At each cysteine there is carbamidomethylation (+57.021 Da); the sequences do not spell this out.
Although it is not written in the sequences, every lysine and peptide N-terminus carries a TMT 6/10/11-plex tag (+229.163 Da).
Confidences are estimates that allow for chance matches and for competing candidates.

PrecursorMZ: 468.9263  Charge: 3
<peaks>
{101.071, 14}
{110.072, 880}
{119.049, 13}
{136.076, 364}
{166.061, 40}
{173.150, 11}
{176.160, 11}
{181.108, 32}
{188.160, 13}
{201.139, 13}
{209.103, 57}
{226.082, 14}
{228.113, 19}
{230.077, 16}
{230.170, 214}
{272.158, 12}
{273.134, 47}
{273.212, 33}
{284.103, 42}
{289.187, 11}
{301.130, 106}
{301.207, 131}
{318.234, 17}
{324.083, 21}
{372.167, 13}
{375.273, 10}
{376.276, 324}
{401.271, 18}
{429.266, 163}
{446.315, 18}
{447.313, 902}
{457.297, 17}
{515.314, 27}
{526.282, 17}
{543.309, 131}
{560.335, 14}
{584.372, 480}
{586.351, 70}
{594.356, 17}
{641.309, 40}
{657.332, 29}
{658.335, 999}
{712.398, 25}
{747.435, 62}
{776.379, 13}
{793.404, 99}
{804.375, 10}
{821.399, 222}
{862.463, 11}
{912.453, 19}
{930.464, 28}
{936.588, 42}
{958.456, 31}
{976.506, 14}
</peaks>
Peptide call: AQNDYHAK (confidence 99%)
Modified residues: only the fixed ones; Molecular formula: C56[13C]8H99N15[15N]2O18; Theoretical neutral mass: 1403.7563 Da; Matched intensity: 91%; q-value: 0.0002; Neutral mass: 1403.757 Da
Fragment assignments:
658.335 b4
447.313 y2
110.072 imm. H
584.372 y3
136.076 imm. Y
376.276 y1
821.399 b5
230.170 whole tag
429.266 b2
543.309 b3
301.207 b1
301.130 internal YH
793.404 a5
747.435 y4
209.103 internal HA
273.134 internal YH-CO
641.309 b4-NH3
273.212 a1
181.108 internal HA-CO
958.456 b6
930.464 a6
515.314 a3
401.271 a2
526.282 b3-NH3
230.077 internal ND
101.071 imm. Q
976.506 y6
372.167 internal YHA
862.463 y5
804.375 b5-NH3

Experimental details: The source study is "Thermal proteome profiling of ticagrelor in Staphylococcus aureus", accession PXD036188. Organism(s): Staphylococcus aureus. Recorded for this sample: tmt mix: ticagrelor doses and temperatures (2D thermal proteome profiling). Protease: trypsin. MS used: Q Exactive.